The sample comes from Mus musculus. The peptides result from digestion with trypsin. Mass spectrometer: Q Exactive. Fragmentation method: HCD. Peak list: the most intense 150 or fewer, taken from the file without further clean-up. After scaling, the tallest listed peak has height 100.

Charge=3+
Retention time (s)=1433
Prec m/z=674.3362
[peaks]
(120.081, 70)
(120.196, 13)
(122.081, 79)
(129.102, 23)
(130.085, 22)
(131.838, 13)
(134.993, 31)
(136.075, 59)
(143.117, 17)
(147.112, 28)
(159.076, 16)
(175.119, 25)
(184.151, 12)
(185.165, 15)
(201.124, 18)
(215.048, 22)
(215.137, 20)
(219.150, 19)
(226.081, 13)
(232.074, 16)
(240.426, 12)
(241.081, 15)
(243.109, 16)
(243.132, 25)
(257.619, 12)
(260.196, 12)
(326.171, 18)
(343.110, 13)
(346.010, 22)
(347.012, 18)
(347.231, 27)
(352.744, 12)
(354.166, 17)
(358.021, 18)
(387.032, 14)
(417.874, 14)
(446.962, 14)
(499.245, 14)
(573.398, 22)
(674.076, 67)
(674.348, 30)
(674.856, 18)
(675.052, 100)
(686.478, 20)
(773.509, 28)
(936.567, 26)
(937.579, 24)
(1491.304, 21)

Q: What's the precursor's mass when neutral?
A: By the relation M = (m/z − 1.00728) × 3, M is 2019.987 Da.

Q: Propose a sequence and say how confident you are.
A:
1) [Gln->pyro-Glu]-QEIECQNQEYSLLLSIK (confidence 0.99)

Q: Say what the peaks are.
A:
| m/z | ion |
|---|---|
| 129.102 | y1-H2O |
| 130.085 | y1-NH3 |
| 136.075 | imm Y |
| 147.112 | y1 |
| 241.081 | b2 |
| 260.196 | y2 |
| 326.171 | a3 |
| 347.231 | y3 |
| 354.166 | b3 |
| 573.398 | y5 |
| 686.478 | y6 |
| 773.509 | y7 |
| 936.567 | y8 |

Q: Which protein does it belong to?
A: Keratin, type I cytoskeletal 9 (KRT9, P35527, Homo sapiens), residues 428 to 444.

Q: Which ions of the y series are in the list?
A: y1, y2, y3, y5, y6, y7 and y8.

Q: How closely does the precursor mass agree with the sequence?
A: Using the theoretical m/z of 674.3347, one obtains an error of +2.2 ppm.